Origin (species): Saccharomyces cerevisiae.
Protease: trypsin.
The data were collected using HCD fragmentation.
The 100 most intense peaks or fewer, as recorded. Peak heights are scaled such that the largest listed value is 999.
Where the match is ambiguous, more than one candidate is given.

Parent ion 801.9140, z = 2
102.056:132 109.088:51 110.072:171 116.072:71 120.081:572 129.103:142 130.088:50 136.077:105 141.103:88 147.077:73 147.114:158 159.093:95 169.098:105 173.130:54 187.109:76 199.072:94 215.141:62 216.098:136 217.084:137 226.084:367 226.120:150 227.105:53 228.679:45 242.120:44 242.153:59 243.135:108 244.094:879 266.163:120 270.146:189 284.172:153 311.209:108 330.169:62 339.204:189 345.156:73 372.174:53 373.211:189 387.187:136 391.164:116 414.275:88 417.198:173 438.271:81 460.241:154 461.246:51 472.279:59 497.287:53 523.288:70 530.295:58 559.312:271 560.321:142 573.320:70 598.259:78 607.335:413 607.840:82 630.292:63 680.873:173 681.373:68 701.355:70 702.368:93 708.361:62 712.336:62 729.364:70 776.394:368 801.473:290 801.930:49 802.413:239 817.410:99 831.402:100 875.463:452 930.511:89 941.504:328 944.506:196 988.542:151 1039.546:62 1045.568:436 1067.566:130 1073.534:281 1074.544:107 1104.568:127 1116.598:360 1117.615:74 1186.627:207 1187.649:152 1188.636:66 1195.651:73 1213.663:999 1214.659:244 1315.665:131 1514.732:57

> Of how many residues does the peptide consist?
A total of 14 residues.

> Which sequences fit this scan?
1. SSLEIELEELSPEK, 0.99

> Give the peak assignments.
147.114 y1; 373.211 y3; 460.241 y4; 573.320 y5; 702.368 y6; 831.402 y7; 944.506 y8; 1073.534 y9; 1186.627 y10; 1315.665 y11; 417.198 b4; 129.103 y1-H2O; 130.088 y1-NH3; 270.146 b3-H2O; 147.077 a2; 102.056 Imm-E; 461.246 y4 M+1; 1074.544 y9 M+1

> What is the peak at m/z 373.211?
The peak at m/z 373.211 comes from y3, that is, the last 3 residues (PEK), charge 1+.